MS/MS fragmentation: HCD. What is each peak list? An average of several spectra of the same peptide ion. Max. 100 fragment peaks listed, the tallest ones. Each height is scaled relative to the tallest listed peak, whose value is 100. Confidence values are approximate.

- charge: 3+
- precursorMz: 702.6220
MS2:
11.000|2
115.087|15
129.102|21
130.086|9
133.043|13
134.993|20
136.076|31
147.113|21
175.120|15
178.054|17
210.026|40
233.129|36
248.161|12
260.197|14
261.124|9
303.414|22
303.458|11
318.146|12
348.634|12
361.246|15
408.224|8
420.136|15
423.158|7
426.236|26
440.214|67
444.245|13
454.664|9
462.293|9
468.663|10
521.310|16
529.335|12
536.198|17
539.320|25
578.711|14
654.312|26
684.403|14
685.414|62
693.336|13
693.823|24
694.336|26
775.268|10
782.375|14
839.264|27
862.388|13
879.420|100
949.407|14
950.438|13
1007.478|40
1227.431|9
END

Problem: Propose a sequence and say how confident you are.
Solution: YC(cam)HM(ox)AC(cam)PYGAPQYNETK
Confidence: 99%

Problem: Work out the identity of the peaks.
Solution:
879.420  y7
440.214  y7(2+)
1007.478  y9
233.129  int. PY-28
136.076  immonium Y
839.264  b6
654.312  y5
129.102  y1-18
147.113  y1
420.136  b6(2+)
782.375  y6
578.711  b9(2+)
862.388  y7-17
133.043  immonium C(cam)
318.146  int. PYG
248.161  y2
468.663  b7(2+)
775.268  b6-64
130.086  y1-17
261.124  int. PY
1227.431  b10

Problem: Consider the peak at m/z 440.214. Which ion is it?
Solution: m/z 440.214 is y7(2+): the last 7 residues (PQYNETK), charge 2+.

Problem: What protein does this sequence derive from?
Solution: Anaerobic dimethyl sulfoxide reductase chain B (dmsB, P18776), residues 104 to 120.